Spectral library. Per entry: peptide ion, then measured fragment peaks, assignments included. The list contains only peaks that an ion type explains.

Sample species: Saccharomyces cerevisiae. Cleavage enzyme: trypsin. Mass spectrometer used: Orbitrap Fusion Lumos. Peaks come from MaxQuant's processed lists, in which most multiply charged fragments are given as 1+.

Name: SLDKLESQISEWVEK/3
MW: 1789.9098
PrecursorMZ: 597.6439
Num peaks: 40
201.124 15 b2
216.098 4 internal SQ
217.082 3 internal ES
244.130 5 internal DK
258.145 9 y2-H2O
276.156 11 y2
316.151 3 b3
357.214 5 y3-H2O
375.225 11 y3
403.162 11 internal SEW
415.198 2 internal EWV
444.246 3 b4
486.257 6 internal DKLE
502.231 6 internal SEWV
539.320 4 b5-H2O
557.330 6 b5
561.304 21 y4
672.342 4 y5-H2O
686.374 15 b6
690.347 15 y5
755.395 7 b7-H2O
759.369 4 y6-H2O
773.407 9 b7
777.379 100 y6
883.452 8 b8-H2O
884.440 9 b8-NH3
890.463 40 y7
901.464 34 b8
1000.512 3 y8-H2O
1001.496 5 y8-NH3
1018.523 3 y8
1088.528 3 y9-NH3
1105.553 8 y9
1217.574 4 y10-NH3
1234.596 7 y10
1330.654 2 y11-NH3
1347.681 7 y11
1475.774 4 y12
1573.781 10 y13-NH3
1590.804 22 y13
Match confidence: almost certain

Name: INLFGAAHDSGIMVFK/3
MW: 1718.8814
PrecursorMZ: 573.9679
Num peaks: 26
200.140 23 a2
211.108 16 b2-NH3
228.135 68 b2
276.135 7 internal FGA
276.172 7 y2-H2O
294.182 46 y2
318.181 6 internal LFG
337.163 3 internal GAAH
341.219 9 b3
375.204 6 internal NLF
393.251 12 y3
524.292 12 y4
694.398 5 y6
781.430 20 y7
896.457 43 y8
1033.517 71 y9
1066.497 7 b11-NH3
1083.524 12 b11
1104.553 41 y10
1175.591 16 y11
1232.613 97 y12
1361.665 6 y13-H2O
1379.682 100 y13
1492.767 56 y14
1589.784 18 y15-NH3
1606.809 45 y15
Match confidence: almost certain

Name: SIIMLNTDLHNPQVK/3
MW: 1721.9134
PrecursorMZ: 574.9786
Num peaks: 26
201.124 65 b2
216.098 15 internal NT
217.137 66 internal IM-CO
226.119 10 internal PQ
228.135 10 internal LN
245.132 32 internal IM
246.182 12 y2
314.208 19 b3
325.188 6 internal PQV
358.216 5 internal IIM
418.244 6 y7^2
471.294 48 y4
585.337 27 y5
630.840 8 y11-H2O^2
696.853 7 y12-NH3^2
722.397 32 y6
835.480 23 y7
950.507 29 y8
1051.555 35 y9
1148.573 9 y10-NH3
1165.597 96 y10
1261.657 16 y11-NH3
1278.683 100 y11
1409.724 81 y12
1504.786 16 y13-H2O
1522.809 60 y13
Match confidence: almost certain

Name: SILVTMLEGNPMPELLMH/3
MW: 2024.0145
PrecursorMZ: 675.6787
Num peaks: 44
185.165 4 internal LV-CO
201.106 6 internal PM-CO
201.124 24 b2
205.101 3 internal TM-CO
213.160 3 internal LV
215.139 2 internal LE-CO
227.103 7 internal PE
229.101 4 internal PM
233.096 6 internal TM
243.134 4 internal LE
283.104 2 internal EGN-H2O
287.118 14 y2
296.197 4 b3-H2O
301.115 3 internal EGN
314.208 27 b3
340.187 16 internal PEL
400.202 7 y3
413.276 6 b4
414.199 4 internal LEGN
453.271 14 internal PELL
471.228 3 internal MPEL
475.224 2 internal TMLE
496.313 4 b5-H2O
513.285 4 y4
514.324 3 b5
568.282 3 internal PMPEL
584.312 14 internal PELLM
627.354 8 b6-H2O
642.330 2 y5
645.365 5 b6
681.365 5 internal PMPELL
721.369 3 y6-H2O
739.381 100 y6
758.448 3 b7
869.479 2 b8-H2O
870.419 4 y7
887.493 5 b8
944.508 3 b9
967.473 50 y8
1040.541 5 b10-H2O
1058.553 9 b10
1081.516 4 y9
1138.538 9 y10
1267.575 6 y11
Match confidence: almost certain

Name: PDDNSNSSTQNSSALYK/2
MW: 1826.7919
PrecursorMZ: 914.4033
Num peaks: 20
185.092 25 a2
213.087 48 b2
310.176 64 y2
328.114 77 b3
423.261 45 y3
442.158 29 b4
494.298 28 y4
529.191 22 b5
581.331 33 y5
643.239 24 b6
668.367 27 y6
782.405 51 y7
905.895 50 p-NH3^2
1011.509 41 y9
1098.543 79 y10
1185.576 100 y11
1299.616 42 y12
1386.651 45 y13
1500.692 28 y14
1615.720 31 y15
Match confidence: almost certain

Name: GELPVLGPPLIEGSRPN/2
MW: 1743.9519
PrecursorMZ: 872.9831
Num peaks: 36
183.149 1 internal LP-CO
187.071 5 b2
197.128 19 internal PV
211.144 3 internal LP
215.139 3 internal EL-CO
230.114 2 y2
243.134 2 internal EL
268.166 4 internal LGP
272.161 2 a3
300.156 9 b3
310.213 14 internal LPV
365.219 2 internal LGPP
367.235 6 internal PVLG
397.209 6 b4
413.240 3 internal LIEG
468.283 2 a5
496.277 9 b5
530.269 9 y5
531.784 3 y10-NH3^2
568.807 2 y11^2
581.368 4 a6
609.362 5 b6
638.390 3 a7
659.311 7 y6
666.383 4 b7
772.395 6 y7
885.481 2 y8
982.533 17 y9
1062.558 12 y10-NH3
1079.586 99 y10
1119.581 20 y11-NH3
1136.607 100 y11
1232.661 8 y12-NH3
1249.692 45 y12
1348.760 7 y13
1445.813 33 y14
Match confidence: almost certain